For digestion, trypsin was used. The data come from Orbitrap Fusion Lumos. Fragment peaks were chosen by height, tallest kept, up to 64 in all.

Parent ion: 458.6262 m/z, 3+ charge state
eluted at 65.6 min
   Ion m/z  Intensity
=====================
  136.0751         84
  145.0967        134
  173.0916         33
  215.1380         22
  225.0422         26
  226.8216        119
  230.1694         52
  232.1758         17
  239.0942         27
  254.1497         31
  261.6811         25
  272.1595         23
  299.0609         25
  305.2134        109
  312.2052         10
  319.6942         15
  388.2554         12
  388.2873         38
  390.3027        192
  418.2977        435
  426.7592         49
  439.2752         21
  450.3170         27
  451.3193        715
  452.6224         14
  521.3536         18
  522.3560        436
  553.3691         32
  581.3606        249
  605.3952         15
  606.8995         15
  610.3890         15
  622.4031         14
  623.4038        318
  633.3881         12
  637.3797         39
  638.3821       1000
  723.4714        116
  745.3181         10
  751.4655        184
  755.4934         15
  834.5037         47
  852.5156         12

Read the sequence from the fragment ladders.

The precursor has m/z 458.6262 and charge 3+, which gives a neutral mass of 1372.857 Da.

The y series is read from the C-terminus and starts from water plus a proton (19.018):
y1 451.3193: +432.3015 = K(+304.21)
y2 522.3560: +71.0367 = A
y3 623.4038: +101.0478 = T
MH+ exceeds the last y ion by 750.46, corresponding to a stretch that the mass alone does not identify

b series (read from the N-terminus; start 1.007, a proton):
b1 418.2977: +417.2904 = L/I with the terminal +304.21
b2 581.3606: +163.0629 = Y
b3 638.3821: +57.0215 = G
b4 751.4655: +113.0834 = L/I
b5 852.5156: +101.0501 = T
From the last b ion to the whole peptide (MH+ - H2O): 503.34 = perhaps A + K(+304.21) (order unknown)

With a calculated mass of 1372.858 Da, (tmtpro)-IYGITAK(tmtpro) is the matched peptide. Caveat: nothing in these steps tells L from I.

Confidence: secure
Identified fragments: immonium Y at 136.0751; int(TA-CO) at 145.0967; int(TA) at 173.0916; int(IT) at 215.1380; int(GIT-H2O) at 254.1497; y2++ at 261.6811; int(GIT) at 272.1595; whole tag at 305.2134; y3++ at 312.2052; y5-H2O++ at 388.2554; a1 at 390.3027; b1 at 418.2977; y1 at 451.3193; precursor-H2O+++ at 452.6224; y2 at 522.3560; a2 at 553.3691; b2 at 581.3606; y3-H2O at 605.3952; a3 at 610.3890; y3 at 623.4038; b3 at 638.3821; a4 at 723.4714; b4 at 751.4655; b5-H2O at 834.5037; b5 at 852.5156